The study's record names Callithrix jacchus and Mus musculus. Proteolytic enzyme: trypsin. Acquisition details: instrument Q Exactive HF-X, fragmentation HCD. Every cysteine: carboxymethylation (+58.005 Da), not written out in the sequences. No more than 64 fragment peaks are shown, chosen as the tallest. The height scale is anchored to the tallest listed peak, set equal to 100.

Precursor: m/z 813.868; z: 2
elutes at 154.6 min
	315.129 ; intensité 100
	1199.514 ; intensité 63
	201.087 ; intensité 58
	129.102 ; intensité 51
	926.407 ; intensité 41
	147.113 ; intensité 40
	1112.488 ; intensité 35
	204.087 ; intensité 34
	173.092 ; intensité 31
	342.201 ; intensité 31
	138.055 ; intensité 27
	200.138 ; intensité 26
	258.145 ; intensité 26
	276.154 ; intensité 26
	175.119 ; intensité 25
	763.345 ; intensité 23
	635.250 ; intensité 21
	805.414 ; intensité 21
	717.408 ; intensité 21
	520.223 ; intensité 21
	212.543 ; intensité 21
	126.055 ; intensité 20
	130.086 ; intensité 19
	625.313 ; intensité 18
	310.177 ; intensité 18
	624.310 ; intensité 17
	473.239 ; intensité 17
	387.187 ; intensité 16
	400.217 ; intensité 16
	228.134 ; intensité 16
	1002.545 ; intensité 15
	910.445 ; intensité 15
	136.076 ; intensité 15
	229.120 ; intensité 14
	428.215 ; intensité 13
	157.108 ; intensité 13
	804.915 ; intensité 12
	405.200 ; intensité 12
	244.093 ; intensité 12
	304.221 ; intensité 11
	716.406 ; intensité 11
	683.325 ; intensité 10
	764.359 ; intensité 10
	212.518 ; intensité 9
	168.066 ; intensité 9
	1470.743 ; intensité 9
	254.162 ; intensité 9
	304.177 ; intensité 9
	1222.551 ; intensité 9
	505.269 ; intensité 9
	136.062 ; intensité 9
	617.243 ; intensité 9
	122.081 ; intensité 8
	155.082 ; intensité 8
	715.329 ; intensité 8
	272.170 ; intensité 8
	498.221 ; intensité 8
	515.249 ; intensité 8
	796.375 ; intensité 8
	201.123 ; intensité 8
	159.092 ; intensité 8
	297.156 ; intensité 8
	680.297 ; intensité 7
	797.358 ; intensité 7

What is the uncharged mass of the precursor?
That works out to 1625.721 Da: (m/z − 1.00728) × 2.

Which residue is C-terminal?
Lysine [K].

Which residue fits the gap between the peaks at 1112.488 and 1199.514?
The gap is 87.026, which matches serine (S), residue mass 87.032.

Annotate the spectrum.
mz,ion
147.113,y1 +K
276.154,y2 +E
405.200,y3 +E
520.223,y4 +D
635.250,y5 +D
763.345,y6 +K
926.407,y7 +Y
1112.488,y8 +W
1199.514,y9 +S
201.087,b2 +AE
315.129,b3 +N
428.215,b4 +L
515.249,b5 +S
129.102,y1-H2O
130.086,y1-NH3
258.145,y2-H2O
387.187,y3-H2O
617.243,y5-H2O
498.221,b5-NH3
173.092,a2
400.217,a4
200.138,NL-CO internal
201.123,LS internal
228.134,NL internal
244.093,EN internal
136.076,imm. Y
159.092,imm. W

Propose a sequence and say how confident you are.
AENLSWYKDDEEK (confidence 99%)

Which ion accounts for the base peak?
The ion at m/z 315.129 is b3, corresponding to the first 3 residues (AEN), charge 1+.

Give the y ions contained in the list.
y1, y2, y3, y4, y5, y6, y7, y8 and y9.

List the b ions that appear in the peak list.
b2, b3, b4 and b5.

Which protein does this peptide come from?
Dynamin-1 (Dnm1, P39053, Mus musculus), residues 547 to 559; number of other genes with the same peptide: 1.